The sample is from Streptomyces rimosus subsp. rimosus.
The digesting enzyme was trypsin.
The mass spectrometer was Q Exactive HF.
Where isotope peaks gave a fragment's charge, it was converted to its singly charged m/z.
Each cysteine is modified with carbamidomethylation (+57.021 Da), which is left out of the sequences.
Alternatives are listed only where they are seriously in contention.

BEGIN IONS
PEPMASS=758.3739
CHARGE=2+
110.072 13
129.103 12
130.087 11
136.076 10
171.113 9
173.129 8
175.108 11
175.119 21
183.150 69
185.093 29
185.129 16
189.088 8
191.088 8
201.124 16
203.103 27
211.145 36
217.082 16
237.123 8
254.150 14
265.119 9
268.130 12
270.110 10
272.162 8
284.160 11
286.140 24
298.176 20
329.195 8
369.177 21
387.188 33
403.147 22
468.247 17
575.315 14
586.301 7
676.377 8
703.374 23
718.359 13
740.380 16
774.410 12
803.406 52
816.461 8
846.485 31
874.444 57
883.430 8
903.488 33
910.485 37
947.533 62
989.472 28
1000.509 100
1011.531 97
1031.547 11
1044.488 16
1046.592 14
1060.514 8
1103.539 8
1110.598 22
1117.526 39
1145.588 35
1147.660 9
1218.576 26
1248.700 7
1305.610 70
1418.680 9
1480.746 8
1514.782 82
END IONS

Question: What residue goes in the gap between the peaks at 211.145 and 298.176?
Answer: The match is serine (S): gap 87.031, residue mass 87.032.

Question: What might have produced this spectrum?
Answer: PLSTGADAPTFERPG (almost certain, 99%)

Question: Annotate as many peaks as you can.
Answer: 183.15 a2; 211.15 b2; 298.18 b3; 329.20 y3; 803.41 y7; 874.44 y8; 989.47 y9; 1060.51 y10; 1117.53 y11; 1218.58 y12; 1305.61 y13